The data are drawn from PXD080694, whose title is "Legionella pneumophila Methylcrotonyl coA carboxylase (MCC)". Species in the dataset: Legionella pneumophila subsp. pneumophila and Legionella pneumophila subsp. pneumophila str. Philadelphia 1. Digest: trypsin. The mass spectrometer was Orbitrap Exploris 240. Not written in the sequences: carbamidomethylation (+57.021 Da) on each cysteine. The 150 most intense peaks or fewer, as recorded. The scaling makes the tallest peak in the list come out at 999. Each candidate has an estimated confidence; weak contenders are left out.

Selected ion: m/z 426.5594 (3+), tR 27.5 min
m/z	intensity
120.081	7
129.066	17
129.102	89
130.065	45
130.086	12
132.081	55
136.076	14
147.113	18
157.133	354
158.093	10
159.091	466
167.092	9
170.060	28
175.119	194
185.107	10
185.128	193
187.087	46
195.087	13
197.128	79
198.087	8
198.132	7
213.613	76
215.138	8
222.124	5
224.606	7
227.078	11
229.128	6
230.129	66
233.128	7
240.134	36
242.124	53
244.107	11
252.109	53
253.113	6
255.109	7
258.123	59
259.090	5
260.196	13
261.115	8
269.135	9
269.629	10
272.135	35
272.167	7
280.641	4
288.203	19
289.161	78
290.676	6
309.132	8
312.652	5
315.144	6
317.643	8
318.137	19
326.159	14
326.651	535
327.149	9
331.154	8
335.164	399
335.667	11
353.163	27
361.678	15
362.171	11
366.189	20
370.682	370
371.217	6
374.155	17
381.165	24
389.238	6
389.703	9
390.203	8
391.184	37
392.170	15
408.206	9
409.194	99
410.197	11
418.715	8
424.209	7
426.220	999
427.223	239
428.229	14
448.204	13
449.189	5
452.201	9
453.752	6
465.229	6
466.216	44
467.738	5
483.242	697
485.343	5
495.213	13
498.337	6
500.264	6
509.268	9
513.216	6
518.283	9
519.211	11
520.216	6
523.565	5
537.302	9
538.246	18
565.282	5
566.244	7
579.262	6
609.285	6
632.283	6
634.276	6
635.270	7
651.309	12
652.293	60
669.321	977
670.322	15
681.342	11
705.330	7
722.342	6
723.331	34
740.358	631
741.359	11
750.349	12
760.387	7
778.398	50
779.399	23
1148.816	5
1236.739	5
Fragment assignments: 147.113 y1 +K, 260.196 y2 +L, 389.238 y3 +E, 518.283 y4 +E, 681.342 y5 +Y, 778.398 y6 +P, 389.703 y6(2+), 453.752 y7(2+) +K, 500.264 b4, 760.387 b6 +PY, 129.102 y1-H2O, 130.086 y1-NH3, 509.268 y8-H2O(2+), 483.242 b4-NH3, 242.124 b4-NH3(2+), 215.138 a2, 136.076 imm Y, 390.203 y6(2+)+i, 779.399 y6+i
Best candidate: EIEKPYEELK (prob. 0.90)
Modified residues: none
Molecular formula: C58H92N12O20
Precursor error: +1.0 ppm
Intensity explained: 13%
Protein match: Acetyltransferase component of pyruvate dehydrogenase complex (aceF, Q5ZVD7)
Protein positions: 227-236
Organism: Legionella pneumophila
Order not shown by the fragments: E1-E3